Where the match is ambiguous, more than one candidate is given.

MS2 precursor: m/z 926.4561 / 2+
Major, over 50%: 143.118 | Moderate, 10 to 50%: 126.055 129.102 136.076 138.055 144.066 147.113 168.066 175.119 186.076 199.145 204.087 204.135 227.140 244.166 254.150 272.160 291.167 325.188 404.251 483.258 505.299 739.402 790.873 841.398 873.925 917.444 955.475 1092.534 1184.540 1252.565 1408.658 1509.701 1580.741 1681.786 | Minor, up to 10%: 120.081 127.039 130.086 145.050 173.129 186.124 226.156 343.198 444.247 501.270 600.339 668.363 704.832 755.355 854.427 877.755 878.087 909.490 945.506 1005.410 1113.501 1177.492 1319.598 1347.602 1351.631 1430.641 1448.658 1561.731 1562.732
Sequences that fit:
#1 (+57.02)-ITATGVC(+57.02)HTDAYTLSGK: 0.50
Neutral mass: 1850.898 Da
Annotated peaks: y1 +K = 147.113, y2 +G = 204.135, y3 +S = 291.167, y4 +L = 404.251, y5 +T = 505.299, y6 +Y = 668.363, y7 +A = 739.402, y8 +D = 854.427, y9 +T = 955.475, y10 +H = 1092.534, y11 +C(+57.02) = 1252.565, y12 +V = 1351.631, y13 +G = 1408.658, y13²⁺ = 704.832, y14 +T = 1509.701, y14²⁺ = 755.355, y15 +A = 1580.741, y15²⁺ = 790.873, y16 +T = 1681.786, y16²⁺ = 841.398, b2 +(+57.02)-IT = 272.160, b3 +A = 343.198, b4 +T = 444.247, b5 +G = 501.270, b6 +V = 600.339, b10 = 1113.501, b11 +A = 1184.540, b12 +Y = 1347.602, b13 +T = 1448.658, b14 +L = 1561.731, y1-H2O = 129.102, y1-NH3 = 130.086, y2-H2O = 186.124, y15-H2O = 1562.732, b2-H2O = 254.150, b3-H2O = 325.188, b5-H2O = 483.258, b13-H2O = 1430.641, a1 = 143.118, a2 = 244.166, parent-H2O²⁺ = 917.444, immonium Y = 136.076

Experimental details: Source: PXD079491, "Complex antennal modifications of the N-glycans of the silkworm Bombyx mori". The biological source of the sample is Bombyx mori. Conditions of this sample: extract: HILIC glycopeptide enrichment, trypsin in-solution digest. Digestion enzyme: trypsin. Peptides were fragmented with HCD and the spectra were recorded on Q Exactive HF.